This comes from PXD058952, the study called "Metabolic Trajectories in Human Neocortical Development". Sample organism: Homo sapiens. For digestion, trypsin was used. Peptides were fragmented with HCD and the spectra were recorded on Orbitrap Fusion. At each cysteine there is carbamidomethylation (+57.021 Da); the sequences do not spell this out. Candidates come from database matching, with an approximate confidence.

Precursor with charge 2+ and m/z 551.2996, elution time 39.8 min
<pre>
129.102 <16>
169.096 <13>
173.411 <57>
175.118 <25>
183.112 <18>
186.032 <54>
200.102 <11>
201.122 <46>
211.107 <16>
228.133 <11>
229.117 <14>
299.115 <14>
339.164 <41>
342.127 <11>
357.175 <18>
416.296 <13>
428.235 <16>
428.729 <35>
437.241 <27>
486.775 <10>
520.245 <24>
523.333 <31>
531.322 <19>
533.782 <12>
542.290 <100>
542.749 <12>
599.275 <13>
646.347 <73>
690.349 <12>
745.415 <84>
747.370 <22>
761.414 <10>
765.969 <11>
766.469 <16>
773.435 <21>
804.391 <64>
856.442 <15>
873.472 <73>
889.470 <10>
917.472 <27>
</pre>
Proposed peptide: EVQVDDIKR, confident, 99%
Molecular formula: C46H80N14O17
Calculated monoisotopic mass: 1100.5826 Da
Bonds covered: 7 of 8
Protein's organism: Homo sapiens
Measured neutral mass: 1100.585 Da
Cleavage: one end was not made by the enzyme
Annotated peaks: prec-H2O++ at 542.290, y6 at 745.415, y7 at 873.472, y5 at 646.347, a2 at 201.122, b3-H2O at 339.164, y7-NH3++ at 428.729, y7++ at 437.241, y1 at 175.118, y4 at 531.322, b3 at 357.175, b2-H2O at 211.107, y7-H2O++ at 428.235, y7-NH3 at 856.442, b2 at 229.117, y3 at 416.296, VQ internal at 228.133, y8++ at 486.775